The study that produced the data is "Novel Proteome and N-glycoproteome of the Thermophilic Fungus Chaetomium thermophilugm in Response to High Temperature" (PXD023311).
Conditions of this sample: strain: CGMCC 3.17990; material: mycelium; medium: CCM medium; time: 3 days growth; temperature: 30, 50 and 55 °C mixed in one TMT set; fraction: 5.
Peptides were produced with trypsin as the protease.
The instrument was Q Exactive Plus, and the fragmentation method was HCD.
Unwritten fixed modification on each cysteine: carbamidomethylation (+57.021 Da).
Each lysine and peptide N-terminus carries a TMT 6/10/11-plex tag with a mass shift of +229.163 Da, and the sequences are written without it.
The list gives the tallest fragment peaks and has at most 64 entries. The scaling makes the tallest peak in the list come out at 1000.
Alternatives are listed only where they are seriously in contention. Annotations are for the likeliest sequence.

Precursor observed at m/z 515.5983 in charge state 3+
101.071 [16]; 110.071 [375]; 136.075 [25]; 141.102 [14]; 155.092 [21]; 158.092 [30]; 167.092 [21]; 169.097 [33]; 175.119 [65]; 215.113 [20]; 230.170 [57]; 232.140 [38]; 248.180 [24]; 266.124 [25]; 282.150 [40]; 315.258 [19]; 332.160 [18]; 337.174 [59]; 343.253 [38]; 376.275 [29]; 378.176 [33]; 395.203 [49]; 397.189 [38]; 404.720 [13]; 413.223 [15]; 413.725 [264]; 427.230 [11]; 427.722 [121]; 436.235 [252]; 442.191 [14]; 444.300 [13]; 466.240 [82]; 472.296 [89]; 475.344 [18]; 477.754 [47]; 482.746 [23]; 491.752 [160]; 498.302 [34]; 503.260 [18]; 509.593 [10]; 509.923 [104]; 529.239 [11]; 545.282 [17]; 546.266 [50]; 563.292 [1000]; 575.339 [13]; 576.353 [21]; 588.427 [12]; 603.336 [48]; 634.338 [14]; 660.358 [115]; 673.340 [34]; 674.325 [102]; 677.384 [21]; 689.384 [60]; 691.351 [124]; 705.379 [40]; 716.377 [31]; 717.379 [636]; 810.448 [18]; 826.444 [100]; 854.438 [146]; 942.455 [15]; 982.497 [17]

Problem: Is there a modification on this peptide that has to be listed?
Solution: No modification to report.

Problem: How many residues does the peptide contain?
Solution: Peptide length = 12 residues.

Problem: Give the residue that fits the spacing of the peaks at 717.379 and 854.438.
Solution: The two peaks differ by 137.059; this matches histidine (H), residue mass 137.059.

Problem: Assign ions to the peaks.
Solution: 563.292 [y5]; 717.379 [b5]; 110.071 [H immonium]; 491.752 [b7²⁺]; 854.438 [b6]; 691.351 [y6]; 427.722 [b6²⁺]; 660.358 [b4]; 509.923 [precursor-NH3³⁺]; 674.325 [y6-NH3]; 826.444 [a6]; 472.296 [b2]; 466.240 [y4]; 175.119 [y1]; 689.384 [a5]; 230.170 [cleaved tag]; 546.266 [y5-NH3]; 395.203 [y3]; 603.336 [b3]; 282.150 [y5²⁺]; 232.140 [y2]; 343.253 [b1]; 378.176 [y3-NH3]; 169.097 [internal PA]; 158.092 [y1-NH3]; 136.075 [Y immonium]; 266.124 [internal HQ]; 482.746 [b7-H2O²⁺]; 215.113 [y2-NH3]; 315.258 [a1]; 332.160 [internal PAY]; 982.497 [b7]; 101.071 [Q immonium]; 942.455 [y9]; 141.102 [internal PA-CO]; 444.300 [a2]; 575.339 [a3]; 509.593 [precursor-H2O³⁺]

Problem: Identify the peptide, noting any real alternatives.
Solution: IEMGGHQPAYGR (prob. 0.99)

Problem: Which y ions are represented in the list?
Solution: y1, y2, y3, y4, y5, y6 and y9.

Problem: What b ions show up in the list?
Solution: b1, b2, b3, b4, b5, b6 and b7.